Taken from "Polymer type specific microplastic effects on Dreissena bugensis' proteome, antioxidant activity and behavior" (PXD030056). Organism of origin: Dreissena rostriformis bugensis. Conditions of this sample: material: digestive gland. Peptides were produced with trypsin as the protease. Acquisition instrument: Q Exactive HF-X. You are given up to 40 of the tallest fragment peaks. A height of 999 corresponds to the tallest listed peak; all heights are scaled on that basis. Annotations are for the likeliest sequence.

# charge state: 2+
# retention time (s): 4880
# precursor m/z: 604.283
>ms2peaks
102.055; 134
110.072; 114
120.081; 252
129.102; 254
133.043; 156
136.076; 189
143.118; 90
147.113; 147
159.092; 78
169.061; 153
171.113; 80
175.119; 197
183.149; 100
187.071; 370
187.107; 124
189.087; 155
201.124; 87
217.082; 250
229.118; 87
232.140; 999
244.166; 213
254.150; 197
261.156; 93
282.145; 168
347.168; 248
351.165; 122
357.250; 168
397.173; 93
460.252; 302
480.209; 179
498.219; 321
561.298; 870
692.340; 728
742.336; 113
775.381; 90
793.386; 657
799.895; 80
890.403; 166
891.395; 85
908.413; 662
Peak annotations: 102.055 -> a(1), 143.118 -> internal-GL-CO, 169.061 -> b(2)-H2O, 171.113 -> internal-GL, 175.119 -> y(1), 187.071 -> b(2), 189.087 -> internal-DT-CO, 201.124 -> internal-LD-CO, 217.082 -> internal-DT, 229.118 -> internal-LD, 232.140 -> y(2), 282.145 -> b(3)-H2O, 347.168 -> y(3), 397.173 -> b(4)-H2O, 460.252 -> y(4), 498.219 -> b(5)-H2O, 561.298 -> y(5), 692.340 -> y(6), 775.381 -> y(7)-H2O, 793.386 -> y(7), 890.403 -> y(8)-H2O, 891.395 -> y(8)-NH3, 908.413 -> y(8)
Peptide: EGLDTMTLDGR
Confidence: secure, 99%
Modified residues: none
Elemental formula: C48H82N14O20S
Monoisotopic mass: 1206.5551 Da
Protein: Cytosolic fatty-acid binding proteins domain-containing protein (DPMN_011592, A0A9D4N4D6)
Location: 73-83
Order not fixed by the main ion series: E1-G2